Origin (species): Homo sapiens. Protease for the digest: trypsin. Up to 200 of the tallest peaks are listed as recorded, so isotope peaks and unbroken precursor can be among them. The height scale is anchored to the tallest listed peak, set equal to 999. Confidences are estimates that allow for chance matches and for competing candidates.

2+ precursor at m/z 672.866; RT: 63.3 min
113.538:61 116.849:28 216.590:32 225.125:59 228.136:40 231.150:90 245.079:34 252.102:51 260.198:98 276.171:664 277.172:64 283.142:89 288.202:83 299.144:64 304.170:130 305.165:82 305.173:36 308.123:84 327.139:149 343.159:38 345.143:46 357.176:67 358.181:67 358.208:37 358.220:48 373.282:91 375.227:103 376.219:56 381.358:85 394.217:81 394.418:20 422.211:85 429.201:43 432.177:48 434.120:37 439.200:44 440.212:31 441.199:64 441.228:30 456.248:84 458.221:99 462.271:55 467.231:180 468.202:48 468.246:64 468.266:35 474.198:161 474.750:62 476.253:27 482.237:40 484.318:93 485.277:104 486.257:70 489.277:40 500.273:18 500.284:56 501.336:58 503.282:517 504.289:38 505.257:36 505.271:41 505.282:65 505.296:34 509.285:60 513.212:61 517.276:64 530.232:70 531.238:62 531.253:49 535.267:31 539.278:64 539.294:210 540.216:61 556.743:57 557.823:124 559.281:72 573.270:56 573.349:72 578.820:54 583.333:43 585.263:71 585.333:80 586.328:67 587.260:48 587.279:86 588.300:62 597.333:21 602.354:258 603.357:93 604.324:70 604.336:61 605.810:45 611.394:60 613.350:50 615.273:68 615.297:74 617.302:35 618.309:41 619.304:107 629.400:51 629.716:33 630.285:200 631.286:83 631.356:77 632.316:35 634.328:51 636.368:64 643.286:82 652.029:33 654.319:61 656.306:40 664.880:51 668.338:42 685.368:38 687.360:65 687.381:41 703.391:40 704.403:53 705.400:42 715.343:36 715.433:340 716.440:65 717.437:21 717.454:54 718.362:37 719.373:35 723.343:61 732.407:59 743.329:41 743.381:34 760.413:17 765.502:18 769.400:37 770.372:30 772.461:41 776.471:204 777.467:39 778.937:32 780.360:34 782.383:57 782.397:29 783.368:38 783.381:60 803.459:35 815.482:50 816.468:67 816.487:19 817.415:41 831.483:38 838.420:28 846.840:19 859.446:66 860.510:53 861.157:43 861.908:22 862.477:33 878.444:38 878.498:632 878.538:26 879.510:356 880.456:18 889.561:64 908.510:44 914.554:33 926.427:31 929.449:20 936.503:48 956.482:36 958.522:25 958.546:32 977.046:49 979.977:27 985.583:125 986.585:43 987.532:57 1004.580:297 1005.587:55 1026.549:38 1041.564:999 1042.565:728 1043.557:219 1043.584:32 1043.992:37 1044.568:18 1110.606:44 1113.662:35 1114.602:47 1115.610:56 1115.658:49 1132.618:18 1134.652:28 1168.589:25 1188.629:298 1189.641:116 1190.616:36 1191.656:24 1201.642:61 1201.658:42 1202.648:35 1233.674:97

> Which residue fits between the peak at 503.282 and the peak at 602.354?
The gap is 99.072, which matches valine (V), residue mass 99.068.

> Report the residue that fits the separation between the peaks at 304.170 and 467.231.
The gap is 163.061, which matches tyrosine (Y), residue mass 163.063.

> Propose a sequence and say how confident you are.
(+57.02)-VFYYLVQDLK (very likely, 90%)

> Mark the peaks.
mz,ion
228.136,internal-VQ
260.198,y2
276.171,a2
277.172,a2+i
304.170,b2
305.173,b2+i
343.159,internal-VQD
357.176,internal-QDL
358.220,y6^2
375.227,y3
456.248,internal-LVQD
467.231,b3
485.277,y4-H2O
486.257,y4-NH3
503.282,y4
504.289,y4+i
585.333,y5-NH3
602.354,y5
603.357,y5+i
630.285,b4
631.286,b4+i
715.433,y6
716.440,y6+i
717.437,y6+2i
743.381,b5
878.498,y7
1041.564,y8
1042.565,y8+i
1188.629,y9
1189.641,y9+i